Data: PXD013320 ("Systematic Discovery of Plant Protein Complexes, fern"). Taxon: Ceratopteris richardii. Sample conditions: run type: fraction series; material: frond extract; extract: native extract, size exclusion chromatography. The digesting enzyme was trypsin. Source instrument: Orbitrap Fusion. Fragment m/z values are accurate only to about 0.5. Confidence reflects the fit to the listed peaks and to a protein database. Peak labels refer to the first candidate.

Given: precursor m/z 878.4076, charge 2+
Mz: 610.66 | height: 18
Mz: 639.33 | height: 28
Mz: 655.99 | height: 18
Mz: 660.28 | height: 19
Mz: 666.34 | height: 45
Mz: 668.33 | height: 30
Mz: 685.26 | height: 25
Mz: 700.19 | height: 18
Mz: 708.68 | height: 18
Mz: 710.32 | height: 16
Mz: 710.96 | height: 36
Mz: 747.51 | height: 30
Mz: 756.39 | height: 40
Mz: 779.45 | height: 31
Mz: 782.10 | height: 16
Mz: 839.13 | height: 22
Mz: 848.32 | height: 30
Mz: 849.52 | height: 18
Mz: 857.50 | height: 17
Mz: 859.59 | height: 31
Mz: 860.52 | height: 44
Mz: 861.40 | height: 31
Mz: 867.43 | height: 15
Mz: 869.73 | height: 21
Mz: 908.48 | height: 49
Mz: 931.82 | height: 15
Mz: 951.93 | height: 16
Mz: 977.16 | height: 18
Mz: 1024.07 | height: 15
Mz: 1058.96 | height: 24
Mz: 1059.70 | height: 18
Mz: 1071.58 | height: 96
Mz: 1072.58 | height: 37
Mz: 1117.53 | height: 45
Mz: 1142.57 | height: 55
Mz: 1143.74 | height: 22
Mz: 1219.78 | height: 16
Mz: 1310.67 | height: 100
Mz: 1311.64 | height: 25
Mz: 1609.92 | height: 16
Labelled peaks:
mz,ion
666.34,y6
779.45,y7
908.48,y8
1071.58,y9
1142.57,y10
1310.67,y12
655.99,y12²⁺
685.26,b7
848.32,b8
668.33,b7-NH3
869.73,parent-H2O²⁺
1072.58,y9 isotope
1143.74,y10 isotope
1311.64,y12 isotope
Candidates, best first:
1. SEDNPAAYELGYADIK - 99%
Elemental formula: C77H114N18O29
Calculated mass: 1754.7999 Da
Mass error: +0.4 ppm
Matched intensity: 49%
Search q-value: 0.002
Neutral mass: 1754.801 Da